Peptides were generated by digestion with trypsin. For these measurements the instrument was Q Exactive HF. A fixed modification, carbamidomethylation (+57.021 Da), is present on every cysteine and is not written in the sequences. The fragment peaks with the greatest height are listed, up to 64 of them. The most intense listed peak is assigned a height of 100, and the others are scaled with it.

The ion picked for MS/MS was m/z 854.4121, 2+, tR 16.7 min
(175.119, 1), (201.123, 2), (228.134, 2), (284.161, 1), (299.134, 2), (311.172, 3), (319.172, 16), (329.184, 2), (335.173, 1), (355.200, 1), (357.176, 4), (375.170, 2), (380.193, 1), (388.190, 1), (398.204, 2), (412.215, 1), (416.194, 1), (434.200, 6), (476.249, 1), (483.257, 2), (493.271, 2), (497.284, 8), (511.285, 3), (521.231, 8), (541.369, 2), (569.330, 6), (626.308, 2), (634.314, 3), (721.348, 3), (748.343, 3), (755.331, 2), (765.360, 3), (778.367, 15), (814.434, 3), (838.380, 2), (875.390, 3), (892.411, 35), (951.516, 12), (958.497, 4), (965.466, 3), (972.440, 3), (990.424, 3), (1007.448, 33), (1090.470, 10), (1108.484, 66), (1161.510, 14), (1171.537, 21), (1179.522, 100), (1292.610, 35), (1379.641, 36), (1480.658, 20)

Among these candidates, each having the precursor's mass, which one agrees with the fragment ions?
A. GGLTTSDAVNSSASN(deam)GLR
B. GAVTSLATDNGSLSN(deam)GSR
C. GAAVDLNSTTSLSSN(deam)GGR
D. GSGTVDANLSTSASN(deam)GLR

Answer B: GAVTSLATDNGSLSN(deam)GSR. The b and y ions that match come to 5 for A, 15 for B, 2 for C and 1 for D.

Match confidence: 0.99
Peaks accounted for: 175.119 y1, 201.123 int. VT, 228.134 b3, 311.172 b4-H2O, 319.172 y3, 329.184 b4, 398.204 b5-H2O, 434.200 y4, 511.285 b6-H2O, 521.231 y5, 634.314 y6, 721.348 y7, 778.367 y8, 875.390 y9-NH3, 892.411 y9, 1007.448 y10, 1090.470 y11-H2O, 1108.484 y11, 1161.510 y12-H2O, 1179.522 y12, 1292.610 y13, 1379.641 y14